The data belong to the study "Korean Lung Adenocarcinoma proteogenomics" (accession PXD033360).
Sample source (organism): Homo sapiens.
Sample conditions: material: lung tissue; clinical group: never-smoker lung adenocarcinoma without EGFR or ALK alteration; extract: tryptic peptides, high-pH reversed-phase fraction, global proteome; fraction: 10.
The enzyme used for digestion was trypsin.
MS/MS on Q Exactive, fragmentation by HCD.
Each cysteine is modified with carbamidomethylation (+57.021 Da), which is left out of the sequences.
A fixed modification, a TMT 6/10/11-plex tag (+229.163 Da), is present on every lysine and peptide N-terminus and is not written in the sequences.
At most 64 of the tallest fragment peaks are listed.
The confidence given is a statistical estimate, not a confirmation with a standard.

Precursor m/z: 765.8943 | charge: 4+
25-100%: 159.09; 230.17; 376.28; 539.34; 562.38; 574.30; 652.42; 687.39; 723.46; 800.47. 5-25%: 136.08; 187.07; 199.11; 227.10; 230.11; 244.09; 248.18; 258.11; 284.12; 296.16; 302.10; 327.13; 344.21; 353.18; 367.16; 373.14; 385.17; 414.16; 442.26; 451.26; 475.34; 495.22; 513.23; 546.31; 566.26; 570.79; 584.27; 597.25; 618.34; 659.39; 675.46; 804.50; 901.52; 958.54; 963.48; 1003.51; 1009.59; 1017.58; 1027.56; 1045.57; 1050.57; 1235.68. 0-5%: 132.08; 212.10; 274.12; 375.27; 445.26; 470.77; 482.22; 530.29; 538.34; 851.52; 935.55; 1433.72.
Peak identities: 136.08 -> Y immonium; 159.09 -> W immonium; 187.07 -> internal EG; 199.11 -> internal PE-CO; 212.10 -> internal QT-H2O; 227.10 -> internal PE; 230.11 -> internal QT; 230.17 -> cleaved tag; 244.09 -> internal DQ; 274.12 -> internal SW; 284.12 -> internal PEG; 344.21 -> b1; 376.28 -> y1; 385.17 -> internal PEGT; 445.26 -> b2; 513.23 -> internal PEGTQ; 539.34 -> y2; 546.31 -> a3; 574.30 -> b3; 584.27 -> internal PEGTQA; 618.34 -> y9²⁺; 652.42 -> y3; 659.39 -> a4; 687.39 -> b4; 723.46 -> y4; 800.47 -> b5; 851.52 -> y5; 901.52 -> b6; 958.54 -> b7; 1009.59 -> y7; 1017.58 -> a8; 1027.56 -> b8-H2O; 1045.57 -> b8; 1235.68 -> y9; 1433.72 -> b11
Peptide: NTEILTGSWSDQTYPEGTQAIYK, very strong
Modified residues: only the fixed ones
Elemental formula: C131[13C]8H212N30[15N]2O45
Calculated monoisotopic mass: 3059.5493 Da
Explained intensity: 73%
Backbone bonds with an ion: 16 of 22
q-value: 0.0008
Species: Homo sapiens
Precursor neutral mass: 3059.548 Da